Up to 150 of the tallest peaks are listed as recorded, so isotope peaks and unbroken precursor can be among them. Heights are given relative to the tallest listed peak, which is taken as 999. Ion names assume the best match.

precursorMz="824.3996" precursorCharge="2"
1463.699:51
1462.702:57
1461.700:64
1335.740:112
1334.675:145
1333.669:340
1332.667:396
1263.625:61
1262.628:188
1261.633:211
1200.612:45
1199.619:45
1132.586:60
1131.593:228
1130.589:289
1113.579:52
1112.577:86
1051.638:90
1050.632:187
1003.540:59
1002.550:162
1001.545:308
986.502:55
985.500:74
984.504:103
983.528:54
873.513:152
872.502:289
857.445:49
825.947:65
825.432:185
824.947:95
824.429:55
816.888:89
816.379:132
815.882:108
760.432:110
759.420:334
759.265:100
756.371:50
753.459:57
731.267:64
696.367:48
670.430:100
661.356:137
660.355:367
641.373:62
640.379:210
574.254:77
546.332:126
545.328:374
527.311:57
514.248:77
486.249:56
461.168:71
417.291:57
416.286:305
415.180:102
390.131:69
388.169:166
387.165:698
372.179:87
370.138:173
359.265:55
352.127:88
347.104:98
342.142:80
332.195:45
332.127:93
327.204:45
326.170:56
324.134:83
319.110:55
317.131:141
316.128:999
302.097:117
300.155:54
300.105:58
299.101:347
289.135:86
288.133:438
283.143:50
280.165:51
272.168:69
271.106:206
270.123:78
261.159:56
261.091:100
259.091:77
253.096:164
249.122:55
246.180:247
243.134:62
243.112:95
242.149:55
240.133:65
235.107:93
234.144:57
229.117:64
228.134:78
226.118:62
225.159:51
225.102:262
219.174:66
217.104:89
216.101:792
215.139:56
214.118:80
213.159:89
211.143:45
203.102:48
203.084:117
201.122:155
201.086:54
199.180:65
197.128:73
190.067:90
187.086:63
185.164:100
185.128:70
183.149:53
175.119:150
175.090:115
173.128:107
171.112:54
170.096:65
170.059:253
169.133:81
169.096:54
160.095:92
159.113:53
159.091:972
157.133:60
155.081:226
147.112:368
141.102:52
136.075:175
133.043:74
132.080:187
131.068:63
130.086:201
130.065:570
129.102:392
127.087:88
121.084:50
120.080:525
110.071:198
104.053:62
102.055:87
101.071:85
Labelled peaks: 147.11: y1 | 246.18: y2 | 359.27: y3 | 416.29: y4 | 545.33: y5 | 660.36: y6 | 759.42: y7 | 872.50: y8 | 1001.55: y9 | 1130.59: y10 | 1261.63: y11 | 1332.67: y12 | 1461.70: y13 | 316.13: b2 | 387.17: b3 | 129.10: y1-18 | 130.09: y1-17 | 527.31: y5-18 | 983.53: y9-18 | 1112.58: y10-18 | 288.13: a2 | 815.88: precursor-17(2+) | 171.11: internal GL | 175.09: internal AM-28 | 185.16: internal LV-28 | 201.09: internal EA | 203.08: internal AM | 213.16: internal LV | 215.14: internal EL-28 | 243.13: internal EL | 259.09: internal EE | 261.09: internal ME | 300.16: internal EGL | 302.10: internal DEG | 332.13: internal EAM | 390.13: internal MEE | 415.18: internal DEGL | 461.17: internal EAME | 102.06: immonium E | 104.05: immonium M | 159.09: immonium W | 160.10: immonium W iso1 | 289.14: a2 iso1 | 317.13: b2 iso1 | 388.17: b3 iso1 | 417.29: y4 iso1 | 546.33: y5 iso1 | 661.36: y6 iso1 | 816.38: precursor-17(2+) iso1 | 873.51: y8 iso1 | 1002.55: y9 iso1 | 1113.58: y10-18 iso1 | 1131.59: y10 iso1 | 1132.59: y10 iso2 | 1262.63: y11 iso1 | 1263.63: y11 iso2 | 1333.67: y12 iso1 | 1334.68: y12 iso2 | 1462.70: y13 iso1 | 1463.70: y13 iso2
Putative peptide: WEAMEELVDEGLVK
Confidence in the match: 0.99
Other candidates: none
Precursor error: -0.9 ppm
Measured neutral mass: 1646.785 Da

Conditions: Sample species: Homo sapiens. The sample: run type: fraction series; strain: MHCC97H; material: cells; health: hepatocellular carcinoma; method: Q Exactive, data-dependent LC-MS/MS. These are HCD spectra.